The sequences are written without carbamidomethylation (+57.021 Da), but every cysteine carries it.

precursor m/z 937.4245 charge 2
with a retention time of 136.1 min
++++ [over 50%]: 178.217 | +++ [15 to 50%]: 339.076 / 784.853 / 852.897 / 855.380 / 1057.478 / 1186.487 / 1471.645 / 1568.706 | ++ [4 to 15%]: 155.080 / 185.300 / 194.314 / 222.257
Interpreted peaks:
1057.478 → y9
1471.645 → y13
784.853 → y14(2+)
1568.706 → b15
First choice: SAFPGIDEAMSYAEVMR
Confidence: 90%
Mods: none; Chemical formula: C81H124N20O27S2; Calculated monoisotopic mass: 1872.8386 Da; Precursor error: -2.2 ppm; Intensity explained: 28%; Cleavages seen: 4 of 16; Source protein: ATPase GET3 (GET3, O43681); Measured neutral mass: 1872.834 Da; Cleavage: one end was not made by the enzyme; Order not fixed by the main ion series: S1-F3, G5-E8, A9-V15, M16-R17

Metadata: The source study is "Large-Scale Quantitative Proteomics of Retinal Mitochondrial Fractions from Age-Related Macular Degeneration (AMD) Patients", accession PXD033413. The biological source of the sample is Homo sapiens. The sample: material: retinal pigment epithelium, organelle-enriched fraction; clinical group: early AMD (Minnesota Grading System stage 2). Protein digestion was performed with trypsin. Measurements were performed with Orbitrap Fusion Lumos as the instrument.